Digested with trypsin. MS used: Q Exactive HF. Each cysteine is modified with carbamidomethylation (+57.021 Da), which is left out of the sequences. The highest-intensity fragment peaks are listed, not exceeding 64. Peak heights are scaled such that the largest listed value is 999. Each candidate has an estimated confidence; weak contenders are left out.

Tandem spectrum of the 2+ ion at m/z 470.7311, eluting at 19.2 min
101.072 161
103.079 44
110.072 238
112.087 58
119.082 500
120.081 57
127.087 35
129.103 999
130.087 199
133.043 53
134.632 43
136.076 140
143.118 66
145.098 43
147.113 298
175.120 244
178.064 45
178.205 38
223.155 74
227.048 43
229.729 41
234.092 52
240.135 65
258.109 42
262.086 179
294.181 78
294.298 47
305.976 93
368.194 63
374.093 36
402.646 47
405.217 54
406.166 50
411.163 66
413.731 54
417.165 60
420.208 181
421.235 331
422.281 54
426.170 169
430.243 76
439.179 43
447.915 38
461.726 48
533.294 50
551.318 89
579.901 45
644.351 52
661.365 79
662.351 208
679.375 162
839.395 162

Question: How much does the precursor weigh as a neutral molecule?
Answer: Take the m/z, subtract 1.00728, multiply what remains by 2, and you get 939.448 Da.

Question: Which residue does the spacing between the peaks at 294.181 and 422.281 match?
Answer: The difference is 128.100, which corresponds to lysine (K), residue mass 128.095.

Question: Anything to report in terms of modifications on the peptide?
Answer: None.

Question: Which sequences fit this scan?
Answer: TCQEKFK 0.99

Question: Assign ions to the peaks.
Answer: 147.113: y1 | 294.181: y2 | 422.281: y3 | 551.318: y4 | 679.375: y5 | 839.395: y6 | 420.208: y6++ | 262.086: b2 | 129.103: y1-H2O | 130.087: y1-NH3 | 661.365: y5-H2O | 662.351: y5-NH3 | 234.092: a2 | 461.726: p-H2O++ | 405.217: internal-EKF | 101.072: imm. Q | 120.081: imm. F | 133.043: imm. C(cam)

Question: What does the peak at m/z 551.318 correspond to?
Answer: m/z 551.318 corresponds to y4, i.e. the last 4 residues (EKFK), charge 1+.

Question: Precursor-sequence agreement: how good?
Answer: That is an error of -0.8 ppm, since the calculated m/z is 470.7315.